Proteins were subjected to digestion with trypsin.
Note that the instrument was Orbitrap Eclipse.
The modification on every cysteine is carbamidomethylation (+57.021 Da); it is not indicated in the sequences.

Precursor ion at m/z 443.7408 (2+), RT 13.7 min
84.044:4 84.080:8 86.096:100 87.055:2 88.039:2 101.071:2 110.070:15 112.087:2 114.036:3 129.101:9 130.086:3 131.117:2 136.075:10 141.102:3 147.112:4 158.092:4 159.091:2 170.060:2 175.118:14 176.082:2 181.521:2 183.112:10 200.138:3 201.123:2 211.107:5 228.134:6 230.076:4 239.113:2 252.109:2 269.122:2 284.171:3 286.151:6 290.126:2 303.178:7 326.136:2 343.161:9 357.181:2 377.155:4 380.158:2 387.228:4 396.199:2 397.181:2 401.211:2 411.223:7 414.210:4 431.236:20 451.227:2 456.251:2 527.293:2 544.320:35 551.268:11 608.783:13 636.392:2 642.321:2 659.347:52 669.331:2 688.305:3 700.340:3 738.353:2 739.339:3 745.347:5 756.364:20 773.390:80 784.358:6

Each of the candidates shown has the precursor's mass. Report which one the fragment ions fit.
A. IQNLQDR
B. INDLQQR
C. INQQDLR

B, i.e. INDLQQR.

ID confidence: 99%
Assigned peaks: 175.118 = y1 +R, 303.178 = y2 +Q, 431.236 = y3 +Q, 544.320 = y4 +L, 659.347 = y5 +D, 773.390 = y6 +N, 228.134 = b2 +IN, 343.161 = b3 +D, 158.092 = y1-NH3, 286.151 = y2-NH3, 414.210 = y3-NH3, 527.293 = y4-NH3, 642.321 = y5-NH3, 756.364 = y6-NH3, 211.107 = b2-NH3, 326.136 = b3-NH3, 200.138 = a2, 230.076 = int(ND), 84.044 = imm(Q-NH3), 86.096 = imm(L/I), 87.055 = imm(N), 88.039 = imm(D), 101.071 = imm(Q), 112.087 = imm(R-NH3)